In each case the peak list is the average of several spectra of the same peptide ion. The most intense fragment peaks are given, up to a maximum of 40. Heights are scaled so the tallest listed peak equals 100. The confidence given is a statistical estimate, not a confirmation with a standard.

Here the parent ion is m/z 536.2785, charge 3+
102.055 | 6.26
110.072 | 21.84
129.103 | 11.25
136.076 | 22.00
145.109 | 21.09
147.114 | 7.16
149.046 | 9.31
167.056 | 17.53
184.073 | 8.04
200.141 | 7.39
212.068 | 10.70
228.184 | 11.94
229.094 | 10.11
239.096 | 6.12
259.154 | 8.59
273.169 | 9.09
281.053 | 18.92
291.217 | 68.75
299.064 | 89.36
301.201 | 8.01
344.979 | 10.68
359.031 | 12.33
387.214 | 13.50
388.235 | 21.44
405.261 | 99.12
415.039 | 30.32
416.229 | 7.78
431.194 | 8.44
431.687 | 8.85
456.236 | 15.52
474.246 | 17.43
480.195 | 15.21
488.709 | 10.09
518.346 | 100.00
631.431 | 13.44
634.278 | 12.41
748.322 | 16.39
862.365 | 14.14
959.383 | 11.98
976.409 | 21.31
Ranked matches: {"[iTRAQ4plex]-QNSC[Carbamidomethyl]NNNIINK[iTRAQ4plex]": "almost certain"}
Mods: an iTRAQ 4-plex tag on the N-terminus, carbamidomethylation on C4 and an iTRAQ 4-plex tag on K11
Molecular formula: C59[13C]6H111N21[15N]2O22S
Peak labels:
145.11,intact tag
229.09,internal NN
273.17,b1
291.22,y1
387.21,b2
388.24,y2-NH3
405.26,y2
456.24,b3-H2O
474.25,b3
518.35,y3
631.43,y4
634.28,b4
748.32,b5
862.37,b6
959.38,b7-NH3
976.41,b7

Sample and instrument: The sample was obtained from Plasmodium falciparum. Peptides were fragmented with HCD.